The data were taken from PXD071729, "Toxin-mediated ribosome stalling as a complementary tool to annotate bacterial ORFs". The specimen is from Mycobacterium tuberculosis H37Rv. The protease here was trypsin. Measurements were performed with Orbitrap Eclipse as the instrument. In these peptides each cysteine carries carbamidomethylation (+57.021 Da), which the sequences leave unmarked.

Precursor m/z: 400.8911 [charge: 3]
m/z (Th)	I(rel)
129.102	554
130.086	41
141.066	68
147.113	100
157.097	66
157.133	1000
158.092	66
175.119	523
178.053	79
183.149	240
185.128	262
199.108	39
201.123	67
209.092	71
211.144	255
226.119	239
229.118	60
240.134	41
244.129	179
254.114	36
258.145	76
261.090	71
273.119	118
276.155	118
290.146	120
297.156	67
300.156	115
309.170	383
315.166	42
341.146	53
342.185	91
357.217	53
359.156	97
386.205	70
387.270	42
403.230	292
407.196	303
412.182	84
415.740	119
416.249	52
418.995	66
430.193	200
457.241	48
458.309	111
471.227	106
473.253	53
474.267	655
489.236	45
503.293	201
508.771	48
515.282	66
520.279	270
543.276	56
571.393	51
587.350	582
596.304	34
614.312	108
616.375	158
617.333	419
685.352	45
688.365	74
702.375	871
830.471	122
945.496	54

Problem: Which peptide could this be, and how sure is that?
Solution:
1. ALADKDIALDR | 99%

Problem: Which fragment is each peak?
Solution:
175.119: y_1
290.146: y_2
403.230: y_3
474.267: y_4
587.350: y_5
702.375: y_6
830.471: y_7
415.740: y_7++
945.496: y_8
473.253: y_8++
508.771: y_9++
185.128: b_2
614.312: b_6
158.092: y_1-NH3
273.119: y_2-NH3
386.205: y_3-NH3
457.241: y_4-NH3
685.352: y_6-NH3
596.304: b_6-H2O
157.133: a_2
201.123: int. DI-CO
229.118: int. DI
244.129: int. DK
300.156: int. LAD
315.166: int. ADK
359.156: int. DKD
430.193: int. ADKD
Likely interfering peptide: LAPLMEK (2+), giving y_1 147.113, y_2 276.155, y_3 407.196, y_4 520.279, y_5 617.333, y_6 688.365